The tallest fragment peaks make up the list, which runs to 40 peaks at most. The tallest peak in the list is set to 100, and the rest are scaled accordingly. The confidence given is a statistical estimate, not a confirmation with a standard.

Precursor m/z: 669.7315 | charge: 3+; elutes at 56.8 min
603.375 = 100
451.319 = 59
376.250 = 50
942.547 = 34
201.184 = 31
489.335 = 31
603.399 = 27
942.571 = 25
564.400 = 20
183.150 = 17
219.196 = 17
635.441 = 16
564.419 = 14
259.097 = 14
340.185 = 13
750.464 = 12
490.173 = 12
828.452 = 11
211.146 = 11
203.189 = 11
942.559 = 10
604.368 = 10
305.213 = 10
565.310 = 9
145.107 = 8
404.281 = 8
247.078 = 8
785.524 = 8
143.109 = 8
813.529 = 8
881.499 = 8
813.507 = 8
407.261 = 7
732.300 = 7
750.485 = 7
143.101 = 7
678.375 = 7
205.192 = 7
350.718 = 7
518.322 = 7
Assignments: 183.150 is internal-PL-CO, 211.146 is internal-PL, 305.213 is whole tag, 340.185 is internal-PLE, 376.250 is b1, 451.319 is y1, 489.335 is b2, 564.400 is y2, 603.375 is b3, 635.441 is y3, 750.464 is y4, 813.507 is b5, 881.499 is y5, 942.559 is b6
Assignment: [+304.2054]-AINPLELAMDALK[+304.2054] (confident)
Modified residues: an iTRAQ 8-plex tag on the N-terminus and an iTRAQ 8-plex tag on K13; Formula: C76[13C]14H155N21[15N]2O25S; Precursor mass error: +1.5 ppm; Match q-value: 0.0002; Protein match: Acetylornithine deacetylase (Ahy_B05g079769, A0A444ZAW8); Position in protein: 227-239; Measured neutral mass: 2006.173 Da; Residues whose order the peaks leave open: P4-L5, L7-A8

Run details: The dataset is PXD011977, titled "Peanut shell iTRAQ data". Source species: Arachis hypogaea. Sample conditions: run type: fraction series; material: shell; extract: high-pH reversed-phase peptide fraction; itraq channels: mixed treatment conditions. Digested with trypsin. Instrument of acquisition: TripleTOF 5600.